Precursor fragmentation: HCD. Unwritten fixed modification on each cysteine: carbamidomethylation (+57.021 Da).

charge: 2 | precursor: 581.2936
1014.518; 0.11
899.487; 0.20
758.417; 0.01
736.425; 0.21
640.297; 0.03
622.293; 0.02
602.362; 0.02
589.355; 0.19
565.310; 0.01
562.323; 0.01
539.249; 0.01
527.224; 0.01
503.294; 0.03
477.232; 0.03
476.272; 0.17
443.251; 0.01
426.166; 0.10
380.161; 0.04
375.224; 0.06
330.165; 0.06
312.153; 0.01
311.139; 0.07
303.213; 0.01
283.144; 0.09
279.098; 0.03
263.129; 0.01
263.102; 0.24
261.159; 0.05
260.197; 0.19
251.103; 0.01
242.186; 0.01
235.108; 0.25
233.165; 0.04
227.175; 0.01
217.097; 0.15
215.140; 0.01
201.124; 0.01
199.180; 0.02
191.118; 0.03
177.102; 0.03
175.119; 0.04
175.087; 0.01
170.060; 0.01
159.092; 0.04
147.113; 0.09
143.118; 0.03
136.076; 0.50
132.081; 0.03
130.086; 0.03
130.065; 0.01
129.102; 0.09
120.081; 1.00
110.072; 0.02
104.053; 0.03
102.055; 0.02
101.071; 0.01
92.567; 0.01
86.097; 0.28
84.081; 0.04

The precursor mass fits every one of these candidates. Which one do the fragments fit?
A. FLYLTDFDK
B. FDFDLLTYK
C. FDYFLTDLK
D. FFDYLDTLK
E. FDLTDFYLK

C.

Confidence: 0.99
Marked peaks: 84.081 [imm K-NH3], 86.097 [imm L/I], 120.081 [imm F], 129.102 [y_1-H2O], 130.086 [y_1-NH3], 136.076 [imm Y], 147.113 [y_1], 215.140 [internal LT], 233.165 [internal FL-CO], 235.108 [a_2], 242.186 [y_2-H2O], 251.103 [internal DY-CO], 260.197 [y_2], 261.159 [internal FL], 263.102 [b_2], 279.098 [internal DY], 283.144 [internal YF-CO], 311.139 [internal YF], 312.153 [internal LTD-H2O], 330.165 [internal LTD], 375.224 [y_3], 426.166 [b_3], 443.251 [internal LTDL], 476.272 [y_4], 477.232 [internal FLTD], 539.249 [internal DYFL], 589.355 [y_5], 736.425 [y_6], 899.487 [y_7], 1014.518 [y_8]